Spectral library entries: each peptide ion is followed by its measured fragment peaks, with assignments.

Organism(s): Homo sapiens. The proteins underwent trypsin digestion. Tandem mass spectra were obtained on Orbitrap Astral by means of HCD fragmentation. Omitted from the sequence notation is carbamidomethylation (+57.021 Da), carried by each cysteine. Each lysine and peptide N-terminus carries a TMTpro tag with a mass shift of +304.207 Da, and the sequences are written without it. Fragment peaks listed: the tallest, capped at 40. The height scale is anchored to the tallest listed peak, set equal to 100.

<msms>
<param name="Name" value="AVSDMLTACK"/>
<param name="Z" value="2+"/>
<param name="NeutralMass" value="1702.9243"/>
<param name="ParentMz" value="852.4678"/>
<peaks>
  <p mz="1736.921" intensity="9"/>
  <p mz="1548.801" intensity="11"/>
  <p mz="1547.852" intensity="11"/>
  <p mz="1543.790" intensity="16"/>
  <p mz="1501.766" intensity="16"/>
  <p mz="1093.583" intensity="14" ion="b8"/>
  <p mz="1084.120" intensity="13"/>
  <p mz="1027.554" intensity="12" ion="y6"/>
  <p mz="1022.548" intensity="14" ion="b7"/>
  <p mz="1004.544" intensity="13" ion="b7-H2O"/>
  <p mz="921.505" intensity="25" ion="b6"/>
  <p mz="896.526" intensity="12" ion="y5"/>
  <p mz="894.510" intensity="9"/>
  <p mz="846.461" intensity="11"/>
  <p mz="846.406" intensity="9"/>
  <p mz="844.453" intensity="12" ion="precursor-NH3++ isotope"/>
  <p mz="843.957" intensity="9" ion="precursor-NH3++"/>
  <p mz="808.426" intensity="46" ion="b5"/>
  <p mz="797.129" intensity="11"/>
  <p mz="783.437" intensity="37" ion="y4"/>
  <p mz="739.893" intensity="12"/>
  <p mz="724.370" intensity="13"/>
  <p mz="682.388" intensity="28" ion="y3"/>
  <p mz="677.381" intensity="53" ion="b4"/>
  <p mz="661.638" intensity="10"/>
  <p mz="611.351" intensity="26" ion="y2"/>
  <p mz="517.245" intensity="11"/>
  <p mz="475.317" intensity="38" ion="b2"/>
  <p mz="455.225" intensity="9"/>
  <p mz="451.321" intensity="27" ion="y1"/>
  <p mz="447.326" intensity="12" ion="a2"/>
  <p mz="388.287" intensity="13"/>
  <p mz="386.211" intensity="9"/>
  <p mz="376.251" intensity="100" ion="b1"/>
  <p mz="348.255" intensity="13" ion="a1"/>
  <p mz="323.224" intensity="11"/>
  <p mz="305.214" intensity="40" ion="tag ion"/>
  <p mz="233.180" intensity="31"/>
  <p mz="230.170" intensity="39"/>
  <p mz="110.071" intensity="13"/>
</peaks>
</msms>
Est. probability: 0.99

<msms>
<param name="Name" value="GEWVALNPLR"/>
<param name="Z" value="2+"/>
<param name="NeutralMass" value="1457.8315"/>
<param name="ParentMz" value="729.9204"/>
<peaks>
  <p mz="1331.723" intensity="12"/>
  <p mz="1328.702" intensity="17"/>
  <p mz="1302.715" intensity="100"/>
  <p mz="1301.714" intensity="78"/>
  <p mz="1299.707" intensity="71"/>
  <p mz="1297.700" intensity="71"/>
  <p mz="1296.697" intensity="35"/>
  <p mz="1286.702" intensity="26"/>
  <p mz="1283.699" intensity="13"/>
  <p mz="1280.685" intensity="16"/>
  <p mz="1226.664" intensity="15"/>
  <p mz="968.567" intensity="41" ion="y8"/>
  <p mz="960.554" intensity="22" ion="b6"/>
  <p mz="847.463" intensity="44" ion="b5"/>
  <p mz="819.033" intensity="11"/>
  <p mz="782.495" intensity="9" ion="y7"/>
  <p mz="776.425" intensity="39" ion="b4"/>
  <p mz="748.432" intensity="10" ion="a4"/>
  <p mz="724.917" intensity="12"/>
  <p mz="685.323" intensity="13"/>
  <p mz="683.420" intensity="22" ion="y6"/>
  <p mz="677.358" intensity="34" ion="b3"/>
  <p mz="670.175" intensity="9"/>
  <p mz="646.292" intensity="7"/>
  <p mz="612.384" intensity="10" ion="y5"/>
  <p mz="602.273" intensity="7"/>
  <p mz="598.274" intensity="7"/>
  <p mz="491.280" intensity="16" ion="b2"/>
  <p mz="482.269" intensity="15" ion="y4-NH3"/>
  <p mz="432.171" intensity="7"/>
  <p mz="388.714" intensity="11"/>
  <p mz="385.254" intensity="33" ion="y3"/>
  <p mz="368.228" intensity="34" ion="y3-NH3"/>
  <p mz="361.145" intensity="7"/>
  <p mz="308.160" intensity="15"/>
  <p mz="233.180" intensity="11"/>
  <p mz="230.169" intensity="12"/>
  <p mz="183.149" intensity="11"/>
  <p mz="175.118" intensity="47" ion="y1"/>
  <p mz="116.071" intensity="9"/>
</peaks>
</msms>
Est. probability: 0.99